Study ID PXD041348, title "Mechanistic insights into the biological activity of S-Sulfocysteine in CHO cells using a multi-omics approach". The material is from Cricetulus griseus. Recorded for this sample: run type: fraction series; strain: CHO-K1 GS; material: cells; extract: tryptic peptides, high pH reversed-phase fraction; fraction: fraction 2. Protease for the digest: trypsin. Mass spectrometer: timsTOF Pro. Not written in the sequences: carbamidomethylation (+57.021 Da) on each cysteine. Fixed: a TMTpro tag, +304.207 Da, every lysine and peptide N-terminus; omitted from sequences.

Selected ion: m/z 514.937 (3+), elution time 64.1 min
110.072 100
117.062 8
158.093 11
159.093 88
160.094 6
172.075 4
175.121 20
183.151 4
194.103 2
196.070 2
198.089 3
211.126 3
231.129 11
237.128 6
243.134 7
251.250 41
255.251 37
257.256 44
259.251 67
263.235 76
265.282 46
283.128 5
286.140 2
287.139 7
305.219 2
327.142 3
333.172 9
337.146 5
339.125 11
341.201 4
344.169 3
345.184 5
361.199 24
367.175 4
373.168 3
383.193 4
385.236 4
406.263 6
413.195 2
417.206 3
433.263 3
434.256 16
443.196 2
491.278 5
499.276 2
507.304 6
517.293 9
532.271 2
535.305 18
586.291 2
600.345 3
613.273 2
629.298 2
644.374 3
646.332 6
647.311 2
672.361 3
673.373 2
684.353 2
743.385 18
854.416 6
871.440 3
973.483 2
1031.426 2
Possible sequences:
- ETHQPLGDWR (confidence 99%)
Modified residues: only the fixed ones | Formula: C62[13C]7H104N18[15N]2O20 | Intensity explained: 44% | Measured neutral mass: 1541.789 Da | Order taken from the database: L6-D8
Marked peaks: 110.072 Imm-H; 158.093 y1-NH3; 159.093 Imm-W; 175.121 y1; 286.140 int(LGD); 344.169 y2-NH3; 361.199 y2; 367.175 int(THQ); 383.193 int(PLGD); 406.263 a1; 434.256 b1; 507.304 a2; 517.293 b2-H2O; 535.305 b2; 629.298 y5-NH3; 644.374 a3; 646.332 y5; 672.361 b3; 743.385 y6; 854.416 y7-NH3; 871.440 y7